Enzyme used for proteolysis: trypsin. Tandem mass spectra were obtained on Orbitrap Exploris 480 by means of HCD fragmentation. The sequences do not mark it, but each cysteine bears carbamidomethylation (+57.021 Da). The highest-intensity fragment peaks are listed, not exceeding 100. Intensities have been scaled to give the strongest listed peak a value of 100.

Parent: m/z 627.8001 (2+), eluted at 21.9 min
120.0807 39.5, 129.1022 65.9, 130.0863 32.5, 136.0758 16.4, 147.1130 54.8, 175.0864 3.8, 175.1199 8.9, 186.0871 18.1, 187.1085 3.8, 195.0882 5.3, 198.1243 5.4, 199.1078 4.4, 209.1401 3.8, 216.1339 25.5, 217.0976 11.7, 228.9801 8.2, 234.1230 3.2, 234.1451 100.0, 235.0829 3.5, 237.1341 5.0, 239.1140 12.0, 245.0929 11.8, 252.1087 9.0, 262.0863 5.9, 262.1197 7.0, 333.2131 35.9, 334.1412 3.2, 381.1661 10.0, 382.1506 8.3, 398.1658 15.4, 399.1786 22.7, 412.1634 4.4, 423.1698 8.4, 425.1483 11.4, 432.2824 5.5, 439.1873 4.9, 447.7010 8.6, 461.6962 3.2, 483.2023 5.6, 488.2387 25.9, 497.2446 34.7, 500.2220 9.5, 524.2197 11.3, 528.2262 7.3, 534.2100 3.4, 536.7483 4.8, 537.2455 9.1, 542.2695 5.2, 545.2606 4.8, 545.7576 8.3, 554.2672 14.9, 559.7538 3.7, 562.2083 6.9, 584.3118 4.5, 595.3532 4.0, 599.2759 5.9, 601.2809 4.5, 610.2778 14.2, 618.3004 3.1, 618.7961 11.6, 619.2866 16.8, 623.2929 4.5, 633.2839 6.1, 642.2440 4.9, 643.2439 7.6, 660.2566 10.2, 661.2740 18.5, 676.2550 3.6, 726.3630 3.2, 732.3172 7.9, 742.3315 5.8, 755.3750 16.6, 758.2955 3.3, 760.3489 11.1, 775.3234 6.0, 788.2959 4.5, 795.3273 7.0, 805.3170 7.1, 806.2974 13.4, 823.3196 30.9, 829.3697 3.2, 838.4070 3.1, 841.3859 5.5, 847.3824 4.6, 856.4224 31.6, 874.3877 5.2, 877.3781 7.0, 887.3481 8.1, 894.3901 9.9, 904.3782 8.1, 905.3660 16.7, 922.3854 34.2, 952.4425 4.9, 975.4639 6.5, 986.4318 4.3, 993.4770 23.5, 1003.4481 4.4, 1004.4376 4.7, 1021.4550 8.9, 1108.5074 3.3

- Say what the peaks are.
  immonium F = 120.0807; y1-H2O = 129.1022; y1-NH3 = 130.0863; immonium Y = 136.0758; y1 = 147.1130; internal VS = 187.1085; y2-H2O = 216.1339; a2 = 234.1230; y2 = 234.1451; internal HT = 239.1140; b2-NH3 = 245.0929; internal NH = 252.1087; internal TC = 262.0863; b2 = 262.1197; y3 = 333.2131; b3-H2O = 381.1661; b3-NH3 = 382.1506; b3 = 399.1786; b6^2+ = 412.1634; internal CYV = 423.1698; internal TCY = 425.1483; y4 = 432.2824; b7^2+ = 461.6962; b4-NH3 = 483.2023; y8-H2O^2+ = 488.2387; y8^2+ = 497.2446; b4 = 500.2220; internal TCYV = 524.2197; y9-H2O^2+ = 545.2606; y9-NH3^2+ = 545.7576; y9^2+ = 554.2672; internal HTCY = 562.2083; precursor-H2O^2+ = 618.7961; precursor-NH3^2+ = 619.2866; b5-H2O = 642.2440; b5 = 660.2566; y6 = 755.3750; a6 = 795.3273; b6-H2O = 805.3170; b6-NH3 = 806.2974; b6 = 823.3196; y7-H2O = 838.4070; y7 = 856.4224; a7 = 894.3901; b7-H2O = 904.3782; b7-NH3 = 905.3660; b7 = 922.3854; y8-H2O = 975.4639; y8 = 993.4770; b8-H2O = 1003.4481; b8-NH3 = 1004.4376; b8 = 1021.4550

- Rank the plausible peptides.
  FNHTCYVVSK
Confidence in the match: secure, 99%
Could also be: n/a

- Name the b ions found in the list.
  b2, b3, b4, b5, b6, b7 and b8.

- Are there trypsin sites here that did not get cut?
  None were missed.